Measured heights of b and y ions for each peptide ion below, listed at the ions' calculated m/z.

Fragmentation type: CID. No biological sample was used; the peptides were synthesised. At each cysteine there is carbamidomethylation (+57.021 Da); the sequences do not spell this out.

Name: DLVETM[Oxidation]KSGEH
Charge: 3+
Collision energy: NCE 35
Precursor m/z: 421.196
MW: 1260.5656
M/Z | relative abundance | annotation
:--- | :--- | :---
156.077 | 4 | y1
229.118 | 42 | b2
328.187 | 8 | b3
403.179 | 16 | y7^2
467.700 | 98 | y8^2
517.235 | 100 | y9^2

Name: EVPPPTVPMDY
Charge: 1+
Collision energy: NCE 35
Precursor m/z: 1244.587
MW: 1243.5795
M/Z | relative abundance | annotation
:--- | :--- | :---
525.201 | 2 | y4
621.324 | 1 | b6
720.393 | 13 | b7
822.370 | 2 | y7
919.423 | 3 | y8
1016.476 | 100 | y9
1063.513 | 1 | b10

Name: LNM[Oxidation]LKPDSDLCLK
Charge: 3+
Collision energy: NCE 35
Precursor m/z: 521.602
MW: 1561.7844
M/Z | relative abundance | annotation
:--- | :--- | :---
228.134 | 10 | b2
260.197 | 2 | y2
357.204 | 2 | b6^2
368.189 | 1 | y6^2
375.170 | 8 | b3
414.718 | 6 | b7^2
420.228 | 4 | y3
458.234 | 2 | b8^2
474.229 | 34 | y8^2
488.254 | 11 | b4
515.747 | 6 | b9^2
533.312 | 9 | y4
538.276 | 11 | y9^2
594.818 | 23 | y10^2
616.349 | 4 | b5
648.339 | 5 | y5
652.305 | 3 | b11^2
668.336 | 100 | y11^2
708.847 | 5 | b12^2
725.357 | 64 | y12^2
735.371 | 7 | y6
850.398 | 2 | y7
947.450 | 13 | y8

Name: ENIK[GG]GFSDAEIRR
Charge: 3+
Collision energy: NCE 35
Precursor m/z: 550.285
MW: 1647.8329
M/Z | relative abundance | annotation
:--- | :--- | :---
222.656 | 2 | y3^2
244.093 | 1 | b2
322.696 | 12 | y5^2
423.725 | 5 | y7^2
497.259 | 4 | y8^2
525.770 | 100 | y9^2
538.754 | 14 | b9^2
646.839 | 21 | y10^2
703.381 | 5 | y11^2
759.411 | 16 | y6

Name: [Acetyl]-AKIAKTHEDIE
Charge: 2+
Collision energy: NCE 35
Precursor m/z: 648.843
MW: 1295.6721
M/Z | relative abundance | annotation
:--- | :--- | :---
242.150 | 4 | b2
261.145 | 4 | y2
355.234 | 12 | b3
426.271 | 8 | b4
461.261 | 3 | b8^2
505.214 | 4 | y4
518.775 | 28 | b9^2
528.272 | 5 | y9^2
554.366 | 6 | b5
575.317 | 100 | b10^2
592.320 | 10 | y10^2
655.414 | 2 | b6
743.321 | 10 | y6
792.473 | 8 | b7
871.416 | 12 | y7
921.515 | 7 | b8
942.453 | 30 | y8
1036.542 | 10 | b9
1055.537 | 13 | y9

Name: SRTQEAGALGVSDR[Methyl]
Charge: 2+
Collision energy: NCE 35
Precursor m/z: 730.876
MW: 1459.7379
M/Z | relative abundance | annotation
:--- | :--- | :---
244.140 | 5 | b2
304.162 | 1 | y2
345.188 | 3 | b3
391.194 | 5 | y3
394.717 | 1 | y8^2
430.235 | 1 | y9^2
473.247 | 7 | b4
486.249 | 2 | b10^2
490.262 | 3 | y4
547.283 | 19 | y5
558.786 | 1 | y11^2
579.299 | 2 | b12^2
602.289 | 36 | b5
609.310 | 2 | y12^2
636.813 | 1 | b13^2
660.367 | 15 | y6
673.326 | 9 | b6
687.360 | 7 | y13^2
788.426 | 30 | y8
801.385 | 11 | b8
859.463 | 54 | y9
914.469 | 18 | b9
971.490 | 12 | b10
988.506 | 16 | y10
1070.559 | 17 | b11
1116.564 | 5 | y11
1157.591 | 5 | b12
1217.612 | 21 | y12
1272.618 | 100 | b13

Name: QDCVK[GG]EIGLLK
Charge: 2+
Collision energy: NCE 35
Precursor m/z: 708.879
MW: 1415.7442
M/Z | relative abundance | annotation
:--- | :--- | :---
244.093 | 4 | b2
260.197 | 25 | y2
272.197 | 1 | y5^2
336.718 | 1 | y6^2
373.281 | 19 | y3
404.123 | 6 | b3
430.302 | 100 | y4
437.690 | 2 | b6^2
457.787 | 11 | y7^2
494.232 | 4 | b7^2
503.192 | 12 | b4
507.321 | 13 | y8^2
543.386 | 60 | y5
579.285 | 16 | b9^2
587.337 | 68 | y9^2
635.827 | 11 | b10^2
644.850 | 15 | y10^2
672.429 | 97 | y6
745.330 | 8 | b5
874.372 | 8 | b6
914.567 | 75 | y7
987.456 | 14 | b7
1013.635 | 13 | y8
1044.478 | 3 | b8
1157.562 | 11 | b9
1173.666 | 12 | y9
1270.646 | 12 | b10
1288.693 | 2 | y10

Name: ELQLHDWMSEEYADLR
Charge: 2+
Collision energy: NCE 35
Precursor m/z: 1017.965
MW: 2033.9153
M/Z | relative abundance | annotation
:--- | :--- | :---
288.203 | 13 | y2
371.193 | 6 | b3
403.230 | 6 | y3
474.267 | 13 | y4
484.277 | 8 | b4
491.727 | 8 | y8^2
527.245 | 12 | b8^2
557.248 | 6 | y9^2
570.761 | 15 | b9^2
621.336 | 13 | b5
635.282 | 6 | b10^2
637.330 | 19 | y5
650.287 | 6 | y10^2
699.803 | 17 | b11^2
707.801 | 6 | y11^2
736.362 | 31 | b6
766.373 | 21 | y6
776.330 | 42 | y12^2
781.335 | 13 | b12^2
816.854 | 6 | b13^2
832.872 | 25 | y13^2
874.367 | 8 | b14^2
895.416 | 25 | y7
896.902 | 17 | y14^2
922.442 | 38 | b7
930.909 | 15 | b15^2
953.444 | 100 | y15^2
982.448 | 79 | y8
1053.482 | 21 | b8
1113.488 | 44 | y9
1140.514 | 4 | b9
1269.557 | 8 | b10
1299.567 | 77 | y10
1398.599 | 15 | b11
1414.594 | 73 | y11
1551.653 | 69 | y12
1561.663 | 10 | b12
1632.700 | 8 | b13
1664.737 | 12 | y13
1747.727 | 50 | b14
1860.811 | 8 | b15

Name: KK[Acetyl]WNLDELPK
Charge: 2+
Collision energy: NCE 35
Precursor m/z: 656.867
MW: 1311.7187
M/Z | relative abundance | annotation
:--- | :--- | :---
244.166 | 47 | y2
299.208 | 17 | b2
357.250 | 21 | y3
357.705 | 3 | y6^2
478.745 | 1 | b7^2
485.287 | 7 | b3
486.292 | 48 | y4
507.766 | 2 | y8^2
583.814 | 6 | b9^2
592.819 | 45 | y9^2
599.330 | 5 | b4
601.319 | 12 | y5
712.414 | 6 | b5
714.403 | 10 | y6
827.441 | 58 | b6
828.446 | 42 | y7
956.484 | 25 | b7
1014.525 | 69 | y8
1069.568 | 100 | b8
1166.620 | 8 | b9
1184.631 | 53 | y9

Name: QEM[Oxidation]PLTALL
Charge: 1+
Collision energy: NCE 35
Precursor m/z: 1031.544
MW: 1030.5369
M/Z | relative abundance | annotation
:--- | :--- | :---
405.144 | 7 | b3
615.281 | 10 | b5
627.408 | 38 | y6
716.328 | 10 | b6
774.443 | 17 | y7
787.365 | 55 | b7
900.450 | 100 | b8

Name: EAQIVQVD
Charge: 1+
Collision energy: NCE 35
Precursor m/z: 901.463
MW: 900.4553
M/Z | relative abundance | annotation
:--- | :--- | :---
329.146 | 2 | b3
442.230 | 5 | b4
460.240 | 3 | y4
541.298 | 22 | b5
573.324 | 2 | y5
669.357 | 22 | b6
701.383 | 3 | y6
768.425 | 100 | b7

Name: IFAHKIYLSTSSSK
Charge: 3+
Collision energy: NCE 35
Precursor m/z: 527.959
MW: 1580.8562
M/Z | relative abundance | annotation
:--- | :--- | :---
234.145 | 2 | y2
235.132 | 2 | b4^2
261.160 | 8 | b2
321.177 | 1 | y3
332.197 | 2 | b3
355.721 | 6 | b6^2
408.209 | 3 | y4
436.722 | 8 | y8^2
437.253 | 21 | b7^2
469.256 | 4 | b4
493.264 | 3 | y9^2
493.795 | 31 | b8^2
509.257 | 27 | y5
537.311 | 1 | b9^2
557.311 | 4 | y10^2
596.289 | 24 | y6
597.351 | 8 | b5
625.841 | 11 | y11^2
631.351 | 2 | b11^2
661.359 | 100 | y12^2
674.867 | 1 | b12^2
709.373 | 14 | y7
710.435 | 8 | b6
718.383 | 1 | b13^2
734.893 | 31 | y13^2
872.436 | 7 | y8
873.498 | 5 | b7
985.520 | 3 | y9
1113.615 | 2 | y10

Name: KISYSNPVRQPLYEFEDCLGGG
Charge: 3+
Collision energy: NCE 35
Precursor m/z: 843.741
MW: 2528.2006
M/Z | relative abundance | annotation
:--- | :--- | :---
303.166 | 2 | y4
463.197 | 3 | y5
492.282 | 1 | b4
523.293 | 13 | b9^2
578.224 | 6 | y6
579.314 | 3 | b5
587.322 | 19 | b10^2
635.849 | 2 | b11^2
692.391 | 38 | b12^2
693.357 | 12 | b6
707.266 | 6 | y7
773.922 | 48 | b13^2
790.409 | 12 | b7
820.872 | 5 | y14^2
854.335 | 6 | y8
889.478 | 3 | b8
911.978 | 26 | b15^2
918.933 | 10 | y16^2
975.954 | 2 | y17^2
976.499 | 38 | b16^2
983.378 | 14 | y9
1019.470 | 2 | y18^2
1034.013 | 22 | b17^2
1045.579 | 3 | b9
1101.002 | 3 | y19^2
1114.028 | 45 | b18^2
1144.518 | 8 | y20^2
1146.441 | 14 | y10
1170.570 | 100 | b19^2
1173.637 | 3 | b10
1199.081 | 27 | b20^2
1201.060 | 3 | y21^2
1356.578 | 7 | y12
1484.636 | 2 | y13